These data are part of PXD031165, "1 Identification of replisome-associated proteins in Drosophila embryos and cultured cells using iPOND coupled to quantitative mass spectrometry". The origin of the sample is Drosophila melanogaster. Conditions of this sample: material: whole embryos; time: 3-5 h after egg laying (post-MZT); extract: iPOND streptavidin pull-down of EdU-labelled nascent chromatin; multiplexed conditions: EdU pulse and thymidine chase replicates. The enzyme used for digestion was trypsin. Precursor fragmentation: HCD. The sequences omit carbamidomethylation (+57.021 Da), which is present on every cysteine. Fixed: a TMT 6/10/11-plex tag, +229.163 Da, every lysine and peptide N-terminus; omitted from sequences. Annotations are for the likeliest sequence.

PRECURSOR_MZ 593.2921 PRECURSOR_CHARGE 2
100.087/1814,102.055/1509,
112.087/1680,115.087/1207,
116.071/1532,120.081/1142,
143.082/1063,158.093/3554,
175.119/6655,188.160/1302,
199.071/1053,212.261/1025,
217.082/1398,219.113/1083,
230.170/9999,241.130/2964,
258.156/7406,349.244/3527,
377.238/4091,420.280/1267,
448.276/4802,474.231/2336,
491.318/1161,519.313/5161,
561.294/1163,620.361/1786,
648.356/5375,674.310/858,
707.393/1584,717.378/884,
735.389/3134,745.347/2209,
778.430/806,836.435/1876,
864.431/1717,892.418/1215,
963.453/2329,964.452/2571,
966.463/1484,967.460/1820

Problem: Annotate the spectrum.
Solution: 175.119 is y1 +R, 377.238 is b1 +F, 448.276 is b2 +A, 519.313 is b3 +A, 648.356 is b4 +E, 735.389 is b5 +S, 864.431 is b6 +E, 158.093 is y1-NH3, 258.156 is y2-CH4SO, 474.231 is y4-CH4SO, 674.310 is y6-CH4SO, 745.347 is y7-CH4SO, 717.378 is b5-H2O, 349.244 is a1, 420.280 is a2, 491.318 is a3, 620.361 is a4, 707.393 is a5, 836.435 is a6, 561.294 is p-CH4SO++, 115.087 is int. AA-CO, 143.082 is int. AA, 199.071 is int. ES-H2O, 217.082 is int. ES, 102.055 is immonium E, 112.087 is immonium R-NH3, 120.081 is immonium F, 230.170 is cleaved tag

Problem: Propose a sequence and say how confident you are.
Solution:
1. FAAESEM(ox)R: 99%